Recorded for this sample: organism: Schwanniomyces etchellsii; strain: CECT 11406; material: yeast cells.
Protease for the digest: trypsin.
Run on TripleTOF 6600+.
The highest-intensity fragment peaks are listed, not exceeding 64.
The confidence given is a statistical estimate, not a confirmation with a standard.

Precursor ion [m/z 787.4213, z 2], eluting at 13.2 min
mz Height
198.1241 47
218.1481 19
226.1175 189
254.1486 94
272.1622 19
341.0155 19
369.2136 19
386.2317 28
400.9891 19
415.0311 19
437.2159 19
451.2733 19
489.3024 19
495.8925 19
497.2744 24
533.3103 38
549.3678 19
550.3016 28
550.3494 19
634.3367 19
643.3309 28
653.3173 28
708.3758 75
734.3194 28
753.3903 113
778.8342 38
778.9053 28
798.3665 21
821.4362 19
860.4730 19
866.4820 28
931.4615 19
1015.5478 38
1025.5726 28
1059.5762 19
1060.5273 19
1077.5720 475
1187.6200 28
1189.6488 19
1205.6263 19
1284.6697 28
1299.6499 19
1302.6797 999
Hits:
#1 GTIPQPNIGYGSNKK, very high
Molecular formula: C69H112N20O22 | Theoretical neutral mass: 1572.8260 Da | Precursor error: +1.3 ppm | Matched intensity: 85% | Bonds covered: 7 of 14 | Stretches of unproven order: G1-I3, P6-N7, G9-Y10, G11-N13
Marked peaks:
198.1241  int. PQ-CO
226.1175  int. PQ
254.1486  b3-H2O
272.1622  b3
369.2136  b4
437.2159  int. PQPN
497.2744  b5
533.3103  y5
550.3016  int. PQPNI
643.3309  y12-NH3^2
708.3758  b7
753.3903  y7
778.9053  precursor-NH3^2
821.4362  b8
860.4730  b9-H2O
866.4820  y8
1059.5762  y10-H2O
1060.5273  y10-NH3
1077.5720  y10
1187.6200  y11-H2O
1205.6263  y11
1284.6697  y12-H2O
1299.6499  b13
1302.6797  y12